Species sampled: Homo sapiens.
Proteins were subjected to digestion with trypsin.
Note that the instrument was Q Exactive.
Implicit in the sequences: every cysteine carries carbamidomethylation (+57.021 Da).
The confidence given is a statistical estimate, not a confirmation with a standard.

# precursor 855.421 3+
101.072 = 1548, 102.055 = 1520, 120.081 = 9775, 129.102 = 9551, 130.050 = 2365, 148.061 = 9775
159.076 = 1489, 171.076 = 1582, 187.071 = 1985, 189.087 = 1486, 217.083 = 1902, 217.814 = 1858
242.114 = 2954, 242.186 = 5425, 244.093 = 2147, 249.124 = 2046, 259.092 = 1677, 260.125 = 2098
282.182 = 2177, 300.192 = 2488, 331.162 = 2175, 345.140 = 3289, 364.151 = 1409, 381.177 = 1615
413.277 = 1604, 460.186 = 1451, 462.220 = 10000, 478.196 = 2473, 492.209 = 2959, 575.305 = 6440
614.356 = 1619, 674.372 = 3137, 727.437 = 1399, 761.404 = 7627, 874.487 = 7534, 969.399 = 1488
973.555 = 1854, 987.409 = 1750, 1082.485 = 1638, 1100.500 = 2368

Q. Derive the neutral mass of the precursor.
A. It is 2563.241 Da, since (m/z − 1.00728) × 3 gives that value.

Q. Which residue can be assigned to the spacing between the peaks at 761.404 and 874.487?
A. Taking the difference yields 113.083, in agreement with leucine or isoleucine (L/I), residue mass 113.084.

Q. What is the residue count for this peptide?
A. Peptide length = 24 residues.

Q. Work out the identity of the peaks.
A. y1 = 148.061, y4 = 462.220, y5 = 575.305, y6 = 674.372, y7 = 761.404, y8 = 874.487, y9 = 973.555, b2 = 189.087, b3 = 260.125, b4 = 331.162, b5 = 478.196, b10 = 987.409, b11 = 1100.500, y1-H2O = 130.050, y2-H2O = 259.092, b2-H2O = 171.076, b3-H2O = 242.114, b5-H2O = 460.186, b10-H2O = 969.399, b11-H2O = 1082.485, int(TG) = 159.076, int(GE) = 187.071, int(TD) = 217.083, int(LK) = 242.186, int(DQ) = 244.093, int(FT) = 249.124, int(VLS-H2O) = 282.182, int(VLS) = 300.192, int(TDQ) = 345.140, int(FTD) = 364.151, int(LSVL) = 413.277, int(FTDQ) = 492.209, immonium Q = 101.072, immonium E = 102.055, immonium F = 120.081

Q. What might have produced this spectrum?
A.
1) STAAM[+15.9949]STYTGIFTDQVLSVLKGEE - 99%